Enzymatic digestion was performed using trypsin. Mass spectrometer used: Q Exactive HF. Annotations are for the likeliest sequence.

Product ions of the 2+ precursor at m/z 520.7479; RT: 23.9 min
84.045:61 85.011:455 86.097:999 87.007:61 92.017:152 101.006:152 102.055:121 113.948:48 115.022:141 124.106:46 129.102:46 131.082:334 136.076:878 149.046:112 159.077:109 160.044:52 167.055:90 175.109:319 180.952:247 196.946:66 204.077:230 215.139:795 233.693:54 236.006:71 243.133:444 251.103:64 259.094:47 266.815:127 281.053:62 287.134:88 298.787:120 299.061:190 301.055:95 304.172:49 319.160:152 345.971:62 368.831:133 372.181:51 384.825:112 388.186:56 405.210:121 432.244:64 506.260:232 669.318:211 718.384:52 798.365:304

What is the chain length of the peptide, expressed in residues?
Residues: 8.

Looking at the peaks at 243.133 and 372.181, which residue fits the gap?
Gap of 129.048 observed, consistent with residue mass 129.043 for glutamate (E).

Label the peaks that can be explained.
y3 (405.210) | y4 (506.260) | y5 (669.318) | y6 (798.365) | b2 (243.133) | b3 (372.181) | y2-NH3 (287.134) | y3-NH3 (388.186) | a2 (215.139) | int EE (259.094) | Imm-E-H2O (84.045) | Imm-L/I (86.097) | Imm-E (102.055) | Imm-Y (136.076)

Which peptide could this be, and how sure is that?
LEEYTTER, probability 99%

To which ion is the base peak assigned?
The signal at m/z 86.097 is annotated Imm-L/I: the immonium ion of leucine or isoleucine.